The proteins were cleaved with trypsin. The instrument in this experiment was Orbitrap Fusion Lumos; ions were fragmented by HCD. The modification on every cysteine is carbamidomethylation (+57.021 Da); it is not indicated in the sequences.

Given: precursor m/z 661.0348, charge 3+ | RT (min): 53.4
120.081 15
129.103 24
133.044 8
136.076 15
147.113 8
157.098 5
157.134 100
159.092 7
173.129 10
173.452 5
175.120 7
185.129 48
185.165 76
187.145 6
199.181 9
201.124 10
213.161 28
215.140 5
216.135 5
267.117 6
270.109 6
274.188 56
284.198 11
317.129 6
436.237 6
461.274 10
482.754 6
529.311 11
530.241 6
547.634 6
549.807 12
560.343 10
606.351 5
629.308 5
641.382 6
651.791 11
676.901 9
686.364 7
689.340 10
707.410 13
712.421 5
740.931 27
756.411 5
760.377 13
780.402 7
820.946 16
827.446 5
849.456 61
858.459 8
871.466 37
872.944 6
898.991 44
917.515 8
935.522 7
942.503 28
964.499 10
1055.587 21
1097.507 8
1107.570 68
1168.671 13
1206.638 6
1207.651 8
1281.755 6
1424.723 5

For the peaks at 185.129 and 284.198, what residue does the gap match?
The gap comes to 99.069. The residue that fits is valine (V), residue mass 99.068.

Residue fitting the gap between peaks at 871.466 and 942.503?
The residue matching the gap of 71.037 is alanine (A), residue mass 71.037.

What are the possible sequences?
AIVGCGAALLLAPEKGADVR
Match confidence: 99%
Other contenders: none

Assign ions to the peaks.
129.103 (internal VG-28) | 133.044 (immonium C(cam)) | 157.098 (internal VG) | 157.134 (a2) | 175.120 (y1) | 185.129 (b2) | 185.165 (internal IV-28) | 213.161 (internal IV) | 274.188 (y2) | 284.198 (b3) | 317.129 (internal VGC) | 436.237 (y8(2+)) | 629.308 (b7) | 641.382 (y12(2+)) | 676.901 (y13(2+)) | 712.421 (y14(2+)) | 740.931 (y15(2+)) | 820.946 (y16(2+)) | 849.456 (y17(2+)) | 871.466 (y8) | 898.991 (y18(2+)) | 942.503 (y9) | 1055.587 (y10) | 1168.671 (y11) | 1281.755 (y12)

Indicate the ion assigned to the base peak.
m/z 157.134 represents a2, namely the first 2 residues (AI), charge 1+, minus CO.

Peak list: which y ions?
y1, y2, y8, y9, y10, y11, y12, y13, y14, y15, y16, y17 and y18.

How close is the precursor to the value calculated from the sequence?
The error is 0.0 ppm relative to the theoretical m/z of 661.0348.

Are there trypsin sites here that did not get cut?
Missed after K15; count 1.